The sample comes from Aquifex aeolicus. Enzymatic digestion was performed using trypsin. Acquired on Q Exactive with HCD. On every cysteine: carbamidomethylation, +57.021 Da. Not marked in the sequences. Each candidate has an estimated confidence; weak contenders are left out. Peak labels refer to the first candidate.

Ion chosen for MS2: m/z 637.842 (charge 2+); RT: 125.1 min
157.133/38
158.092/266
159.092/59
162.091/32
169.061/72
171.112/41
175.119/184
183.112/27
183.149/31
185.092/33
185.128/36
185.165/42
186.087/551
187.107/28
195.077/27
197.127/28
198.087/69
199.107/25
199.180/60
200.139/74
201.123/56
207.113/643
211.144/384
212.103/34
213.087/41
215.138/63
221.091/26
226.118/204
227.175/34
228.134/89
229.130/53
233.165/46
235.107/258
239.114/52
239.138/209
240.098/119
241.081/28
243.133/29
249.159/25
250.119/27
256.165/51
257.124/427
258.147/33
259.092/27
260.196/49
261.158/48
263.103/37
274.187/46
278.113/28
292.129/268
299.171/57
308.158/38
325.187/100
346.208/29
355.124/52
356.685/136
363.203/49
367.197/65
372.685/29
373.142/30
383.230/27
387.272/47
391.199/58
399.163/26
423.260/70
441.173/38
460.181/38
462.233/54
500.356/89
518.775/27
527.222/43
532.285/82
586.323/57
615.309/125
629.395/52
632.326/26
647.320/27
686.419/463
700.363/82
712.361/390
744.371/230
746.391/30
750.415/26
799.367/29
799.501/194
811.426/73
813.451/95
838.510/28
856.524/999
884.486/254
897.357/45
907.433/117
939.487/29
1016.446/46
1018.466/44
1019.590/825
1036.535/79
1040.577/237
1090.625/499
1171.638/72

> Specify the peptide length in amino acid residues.
A total of 11 residues.

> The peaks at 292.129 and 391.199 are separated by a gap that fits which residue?
The residue matching the gap of 99.070 is valine (V), residue mass 99.068.

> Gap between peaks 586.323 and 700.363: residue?
It works out to 114.040, which fits asparagine (N) (residue mass 114.043).

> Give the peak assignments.
a2 at 207.113, b2 at 235.107, y2 at 260.196, b3 at 292.129, a4 at 363.203, b4 at 391.199, y3 at 423.260, b5 at 462.233, y4 at 586.323, y5 at 700.363, y6 at 813.451, y7 at 884.486, y9 at 1040.577

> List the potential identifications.
SFGVAINYYIK
Certainty: secure, 99%

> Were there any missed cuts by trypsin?
Missed sites: 0.